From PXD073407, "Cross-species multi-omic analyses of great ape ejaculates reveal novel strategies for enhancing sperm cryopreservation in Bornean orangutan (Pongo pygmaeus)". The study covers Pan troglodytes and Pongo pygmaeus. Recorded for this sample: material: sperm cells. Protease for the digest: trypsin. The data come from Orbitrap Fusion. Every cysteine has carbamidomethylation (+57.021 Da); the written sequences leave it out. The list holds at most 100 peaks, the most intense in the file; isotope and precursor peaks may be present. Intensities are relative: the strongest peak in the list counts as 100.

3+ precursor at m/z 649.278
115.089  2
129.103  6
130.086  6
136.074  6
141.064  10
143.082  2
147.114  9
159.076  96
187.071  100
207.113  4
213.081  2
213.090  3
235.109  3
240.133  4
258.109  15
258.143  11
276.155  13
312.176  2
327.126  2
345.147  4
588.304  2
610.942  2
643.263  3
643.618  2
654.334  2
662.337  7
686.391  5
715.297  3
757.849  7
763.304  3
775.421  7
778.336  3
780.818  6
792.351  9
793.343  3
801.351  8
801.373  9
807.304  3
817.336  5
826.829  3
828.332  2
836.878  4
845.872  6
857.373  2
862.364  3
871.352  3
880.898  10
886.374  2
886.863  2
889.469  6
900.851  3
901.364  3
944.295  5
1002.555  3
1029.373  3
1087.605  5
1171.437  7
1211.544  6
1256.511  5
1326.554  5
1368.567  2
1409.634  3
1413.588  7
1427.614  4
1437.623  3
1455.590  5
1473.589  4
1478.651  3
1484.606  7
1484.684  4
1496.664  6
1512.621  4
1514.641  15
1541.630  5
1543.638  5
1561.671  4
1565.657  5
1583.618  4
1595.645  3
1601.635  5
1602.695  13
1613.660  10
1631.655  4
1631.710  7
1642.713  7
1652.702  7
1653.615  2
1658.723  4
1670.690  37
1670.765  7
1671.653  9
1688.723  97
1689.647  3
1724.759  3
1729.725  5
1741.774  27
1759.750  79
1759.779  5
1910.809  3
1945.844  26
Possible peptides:
1) DAASSSSEGNLNLGSLEEK with a calcium ion in place of two protons (+37.947 Da) (unlocalised) (90%)
Neutral mass: 1944.812 Da
Annotation: 147.114 [y1], 276.155 [y2], 662.337 [y6], 775.421 [y7], 889.469 [y8], 1002.555 [y9], 1427.614 [y13], 1514.641 [y14], 757.849 [y14^2+], 801.351 [y15^2+], 1688.723 [y16], 1759.779 [y17], 610.942 [y18^3+], 187.071 [b2], 258.109 [b3], 345.147 [b4], 944.295 [b10], 1171.437 [b12], 1541.630 [b16], 1670.690 [b17], 129.103 [y1-18], 130.086 [y1-17], 258.143 [y2-18], 1409.634 [y13-18], 1496.664 [y14-18], 792.351 [y15-18^2+], 1741.774 [y17-18], 327.126 [b4-18], 1652.702 [b17-18], 159.076 [a2], 643.618 [precursor-17^3+], 1945.844 [precursor], 115.089 [internal-AA-28], 143.082 [internal-AA]